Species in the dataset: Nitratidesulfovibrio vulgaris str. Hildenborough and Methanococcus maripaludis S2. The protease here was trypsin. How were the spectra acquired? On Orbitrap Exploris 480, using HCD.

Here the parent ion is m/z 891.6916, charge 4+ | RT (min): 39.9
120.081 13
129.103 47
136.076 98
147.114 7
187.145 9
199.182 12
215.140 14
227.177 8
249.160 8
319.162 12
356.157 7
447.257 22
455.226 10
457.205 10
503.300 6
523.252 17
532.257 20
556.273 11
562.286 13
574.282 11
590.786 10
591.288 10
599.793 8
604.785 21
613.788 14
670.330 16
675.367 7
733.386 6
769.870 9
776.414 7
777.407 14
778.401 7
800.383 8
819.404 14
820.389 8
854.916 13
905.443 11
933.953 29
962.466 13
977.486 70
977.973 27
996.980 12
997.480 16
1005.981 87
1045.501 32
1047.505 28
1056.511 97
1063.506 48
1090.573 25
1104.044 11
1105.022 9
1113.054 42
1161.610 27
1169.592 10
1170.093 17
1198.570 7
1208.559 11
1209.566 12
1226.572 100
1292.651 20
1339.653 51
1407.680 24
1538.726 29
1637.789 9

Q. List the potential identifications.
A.
#1 KVFQTENDTYIITGSGTAVMDMAISNTLDKGDK | 0.99

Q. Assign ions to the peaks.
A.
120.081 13 imm. F
129.103 47 y1-H2O
136.076 98 imm. Y
147.114 7 y1
187.145 9 internal IT-CO
199.182 12 internal II-CO
215.140 14 internal IT
227.177 8 internal II
249.160 8 n/a
319.162 12 y3
356.157 7 n/a
447.257 22 y4
455.226 10 n/a
457.205 10 n/a
503.300 6 b4
523.252 17 b9-H2O^2+
532.257 20 b9^2+
556.273 11 n/a
562.286 13 y5
574.282 11 n/a
590.786 10 n/a
591.288 10 n/a
599.793 8 n/a
604.785 21 b10-H2O^2+
613.788 14 b10^2+
670.330 16 b11^2+
675.367 7 y6
733.386 6 b6
769.870 9 y14^2+
776.414 7 y7
777.407 14 b13^2+
778.401 7 n/a
800.383 8 n/a
819.404 14 y15^2+
820.389 8 n/a
854.916 13 y16^2+
905.443 11 y17^2+
933.953 29 y18^2+
962.466 13 b8
977.486 70 y9
977.973 27 n/a
996.980 12 y20-H2O^2+
997.480 16 y20-NH3^2+
1005.981 87 y20^2+
1045.501 32 b9-H2O
1047.505 28 y21-H2O^2+
1056.511 97 y21^2+
1063.506 48 b9
1090.573 25 y10
1104.044 11 y22-H2O^2+
1105.022 9 n/a
1113.054 42 y22^2+
1161.610 27 y11
1169.592 10 y23^2+
1170.093 17 y23^2+ isotope
1198.570 7 a10
1208.559 11 b10-H2O
1209.566 12 b10-H2O isotope
1226.572 100 b10
1292.651 20 y12
1339.653 51 b11
1407.680 24 y13
1538.726 29 y14
1637.789 9 y15